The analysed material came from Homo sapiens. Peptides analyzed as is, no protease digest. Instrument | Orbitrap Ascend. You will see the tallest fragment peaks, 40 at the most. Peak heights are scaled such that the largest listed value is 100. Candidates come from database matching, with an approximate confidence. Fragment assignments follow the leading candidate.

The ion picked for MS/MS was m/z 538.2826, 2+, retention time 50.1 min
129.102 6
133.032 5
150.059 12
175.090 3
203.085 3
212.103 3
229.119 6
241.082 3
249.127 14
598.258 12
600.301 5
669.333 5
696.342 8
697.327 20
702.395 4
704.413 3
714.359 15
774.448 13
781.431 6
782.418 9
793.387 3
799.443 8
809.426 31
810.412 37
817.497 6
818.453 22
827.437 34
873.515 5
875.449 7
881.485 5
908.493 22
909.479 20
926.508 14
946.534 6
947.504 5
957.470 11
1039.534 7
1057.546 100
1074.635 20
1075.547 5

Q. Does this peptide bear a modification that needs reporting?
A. None.

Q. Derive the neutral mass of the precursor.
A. Mass (neutral) 1074.551 Da, computed as (m/z − 1.00728) × 2.

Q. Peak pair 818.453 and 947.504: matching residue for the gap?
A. The gap comes to 129.051. The residue that fits is glutamate (E), residue mass 129.043.

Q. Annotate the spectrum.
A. 150.059 y1, 241.082 b2-NH3, 249.127 y2, 598.258 b5-NH3, 696.342 b6-H2O, 697.327 b6-NH3, 704.413 y6, 714.359 b6, 799.443 a7, 809.426 b7-H2O, 810.412 b7-NH3, 818.453 y7, 827.437 b7, 908.493 b8-H2O, 909.479 b8-NH3, 926.508 b8, 947.504 y8

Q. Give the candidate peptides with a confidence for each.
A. {"QENSRVIVM": 0.99}

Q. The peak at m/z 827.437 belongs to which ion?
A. The peak at m/z 827.437 belongs to b7, i.e. the first 7 residues (QENSRVI), charge 1+.

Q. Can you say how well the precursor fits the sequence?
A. The calculated value is m/z 538.2819, and the resulting error is +1.4 ppm.

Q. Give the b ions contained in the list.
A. b6, b7 and b8.

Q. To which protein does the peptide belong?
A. Tyrosine-protein phosphatase non-receptor type 6 (PTPN6, P29350), residues 341 to 349; number of other genes with the same peptide: 1.